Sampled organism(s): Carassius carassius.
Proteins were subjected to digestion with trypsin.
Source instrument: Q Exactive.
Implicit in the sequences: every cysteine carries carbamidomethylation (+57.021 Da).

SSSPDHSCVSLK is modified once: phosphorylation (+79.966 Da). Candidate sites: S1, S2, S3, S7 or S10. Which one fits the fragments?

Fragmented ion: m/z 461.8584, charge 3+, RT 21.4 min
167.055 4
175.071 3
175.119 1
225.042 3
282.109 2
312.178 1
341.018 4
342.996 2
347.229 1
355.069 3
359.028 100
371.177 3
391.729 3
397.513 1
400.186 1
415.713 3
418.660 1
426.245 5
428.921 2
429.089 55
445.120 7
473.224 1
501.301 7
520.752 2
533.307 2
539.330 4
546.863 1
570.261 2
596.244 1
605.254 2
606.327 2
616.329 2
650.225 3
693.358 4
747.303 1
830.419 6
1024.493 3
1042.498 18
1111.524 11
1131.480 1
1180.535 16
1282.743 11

The peptide is SSS(+79.97)PDHSCVSLK; the site is S3. The observation of b2 at 175.071 and y10²⁺ at 605.254 is consistent with S3 and inconsistent with S2. S3 accounts for b2 at 175.071 and y10²⁺ at 605.254, which S1 cannot do. Judged by y6 at 693.358, y7 at 830.419 and y9 at 1042.498, the fit is to S3 and not to S7.

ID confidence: 99%
Peak annotations: 347.229 -> y3, 606.327 -> y5, 693.358 -> y6, 830.419 -> y7, 415.713 -> y7²⁺, 473.224 -> y8²⁺, 1042.498 -> y9, 605.254 -> y10²⁺, 175.071 -> b2, 1024.493 -> y9-H2O, 1111.524 -> y10-H3PO4, 596.244 -> y10-H2O²⁺